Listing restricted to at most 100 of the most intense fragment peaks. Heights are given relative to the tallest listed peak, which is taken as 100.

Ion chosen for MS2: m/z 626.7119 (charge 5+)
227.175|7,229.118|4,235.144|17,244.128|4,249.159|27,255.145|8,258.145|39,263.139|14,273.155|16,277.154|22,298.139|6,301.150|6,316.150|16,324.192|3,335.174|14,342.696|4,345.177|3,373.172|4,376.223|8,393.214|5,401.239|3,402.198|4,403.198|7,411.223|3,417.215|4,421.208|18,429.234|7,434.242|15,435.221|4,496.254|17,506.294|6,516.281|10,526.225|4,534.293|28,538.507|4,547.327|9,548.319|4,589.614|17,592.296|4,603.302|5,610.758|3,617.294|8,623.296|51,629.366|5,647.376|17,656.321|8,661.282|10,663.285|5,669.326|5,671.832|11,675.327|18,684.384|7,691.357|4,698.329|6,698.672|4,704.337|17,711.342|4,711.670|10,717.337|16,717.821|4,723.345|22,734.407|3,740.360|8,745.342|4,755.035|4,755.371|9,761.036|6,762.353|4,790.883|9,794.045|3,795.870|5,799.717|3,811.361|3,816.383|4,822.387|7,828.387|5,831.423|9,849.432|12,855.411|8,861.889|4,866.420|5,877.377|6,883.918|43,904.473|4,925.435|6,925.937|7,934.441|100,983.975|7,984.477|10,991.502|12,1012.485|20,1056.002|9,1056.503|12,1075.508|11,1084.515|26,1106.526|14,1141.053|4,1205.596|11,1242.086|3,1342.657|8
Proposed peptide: SAVYLLSDLGSGVTGETHHVDSGYHIVGMK (99%)
Modified residues: none; Monoisotopic mass: 3128.5237 Da; Precursor mass error: -0.2 ppm; Matched intensity: 81%; Backbone bonds with an ion: 24 of 29; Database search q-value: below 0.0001; Source protein: Enoyl-[acyl-carrier-protein] reductase [NADH] (Pden_0857, A1B0C5); Position in protein: 233-262; Precursor neutral mass: 3128.523 Da
Identified fragments:
934.441	y17^2
623.296	y17^3
883.918	y16^2
258.145	b3
534.293	b5
249.159	internal YL-CO
1084.515	y21^2
277.154	internal YL
723.345	y21^3
1012.485	y19^2
675.327	y19^3
421.208	b4
704.337	y20^3
496.254	y9^2
647.376	b6
235.144	internal VY-CO
589.614	y16^3
316.150	internal LSD
434.242	y4
1106.526	y10
263.139	internal VY
335.174	y3
1056.503	y20^2 13C
991.502	y9
849.432	b8
1205.596	y11
1075.508	y21-H2O^2
671.832	y12^2
984.477	y18^2 13C
516.281	b5-H2O
790.883	y14^2
547.327	y5
1056.002	y20^2
831.423	b8-H2O
740.360	y13^2
855.411	y15^2
1342.657	y12
376.223	internal VYL
656.321	y18^3
983.975	y18^2
429.234	internal LLSD
925.937	y17-H2O^2 13C
684.384	y6
403.198	b4-H2O
227.175	internal LL
506.294	a5
301.150	internal GSGV
298.139	internal LSD-H2O
761.036	y22^3
925.435	y17-H2O^2
828.387	y24^3
603.302	y11^2
393.214	a4
629.366	b6-H2O
244.128	internal SGV
342.696	y6^2
373.172	internal SDLG
1141.053	y22^2
904.473	y8
417.215	y4-NH3
229.118	internal DL
345.177	internal SGVT
1242.086	y24^2
734.407	b7

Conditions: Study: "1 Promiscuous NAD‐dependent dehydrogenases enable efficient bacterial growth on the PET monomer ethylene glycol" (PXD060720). This one is from Paracoccus denitrificans SD1. Sample conditions: material: cells. Protein digestion was performed with trypsin. Mass spectrometer Orbitrap Exploris 480, fragmentation HCD.